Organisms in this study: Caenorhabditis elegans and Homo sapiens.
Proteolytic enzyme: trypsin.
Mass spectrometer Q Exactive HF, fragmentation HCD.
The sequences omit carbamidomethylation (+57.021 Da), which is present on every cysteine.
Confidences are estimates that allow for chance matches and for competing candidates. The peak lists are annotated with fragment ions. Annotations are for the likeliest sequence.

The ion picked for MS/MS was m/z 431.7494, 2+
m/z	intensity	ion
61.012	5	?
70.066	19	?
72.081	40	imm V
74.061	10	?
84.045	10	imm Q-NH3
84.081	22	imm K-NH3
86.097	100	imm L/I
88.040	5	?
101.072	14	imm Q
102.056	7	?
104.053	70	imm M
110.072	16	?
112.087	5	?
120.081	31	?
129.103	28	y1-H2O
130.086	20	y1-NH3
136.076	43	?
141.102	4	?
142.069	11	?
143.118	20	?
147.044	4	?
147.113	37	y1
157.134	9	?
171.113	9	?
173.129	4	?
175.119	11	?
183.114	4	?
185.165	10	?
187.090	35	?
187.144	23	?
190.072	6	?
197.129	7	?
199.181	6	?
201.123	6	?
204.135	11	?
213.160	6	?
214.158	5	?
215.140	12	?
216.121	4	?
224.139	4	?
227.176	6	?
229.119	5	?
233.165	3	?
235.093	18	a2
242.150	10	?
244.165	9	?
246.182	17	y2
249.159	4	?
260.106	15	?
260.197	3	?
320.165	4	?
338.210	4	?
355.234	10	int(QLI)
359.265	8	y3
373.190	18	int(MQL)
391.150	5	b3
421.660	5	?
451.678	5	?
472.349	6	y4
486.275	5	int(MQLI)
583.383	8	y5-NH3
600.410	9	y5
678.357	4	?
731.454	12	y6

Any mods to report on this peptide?
No.

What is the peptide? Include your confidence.
* MMQLIVK (99%)

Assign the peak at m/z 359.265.
m/z 359.265 is labelled y3, which refers to the last 3 residues (IVK), charge 1+.

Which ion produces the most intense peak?
The peak at m/z 86.097 is assigned to imm L/I, which represents the immonium ion of leucine or isoleucine.